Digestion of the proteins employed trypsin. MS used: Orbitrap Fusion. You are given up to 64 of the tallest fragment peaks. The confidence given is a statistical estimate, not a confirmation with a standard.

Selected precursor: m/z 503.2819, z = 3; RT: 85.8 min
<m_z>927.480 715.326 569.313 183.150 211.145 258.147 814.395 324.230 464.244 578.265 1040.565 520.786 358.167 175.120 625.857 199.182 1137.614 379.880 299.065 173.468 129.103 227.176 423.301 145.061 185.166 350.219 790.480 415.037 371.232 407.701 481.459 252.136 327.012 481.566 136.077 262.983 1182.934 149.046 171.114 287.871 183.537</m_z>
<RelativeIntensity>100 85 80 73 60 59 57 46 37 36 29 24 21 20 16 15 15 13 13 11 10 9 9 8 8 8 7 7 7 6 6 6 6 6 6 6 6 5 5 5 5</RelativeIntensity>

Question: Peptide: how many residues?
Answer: It contains 13 residues.

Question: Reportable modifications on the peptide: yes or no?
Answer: Yes. Modification entry: carboxymethylation on C10.

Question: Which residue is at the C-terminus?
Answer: Residue: arginine (R).

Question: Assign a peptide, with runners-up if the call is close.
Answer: SGILPILVHC[Carboxymethyl]LER [99%]

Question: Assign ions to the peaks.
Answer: 145.061 b2; 171.114 int(GI); 175.120 y1; 183.150 int(LP-CO); 199.182 int(IL-CO); 211.145 int(LP); 227.176 int(IL); 258.147 b3; 324.230 int(ILP); 350.219 int(LVH); 358.167 y5++; 371.232 b4; 407.701 y6++; 423.301 int(PILV); 464.244 y7++; 520.786 y8++; 569.313 y9++; 578.265 y4; 625.857 y10++; 715.326 y5; 814.395 y6; 927.480 y7; 1040.565 y8; 1137.614 y9

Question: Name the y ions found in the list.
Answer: y1, y4, y5, y6, y7, y8, y9 and y10.

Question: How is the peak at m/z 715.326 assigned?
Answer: The ion y5 accounts for m/z 715.326: the last 5 residues (HCLER), charge 1+.

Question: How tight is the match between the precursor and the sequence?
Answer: theoretical_mz=503.2816; error=+0.7 ppm.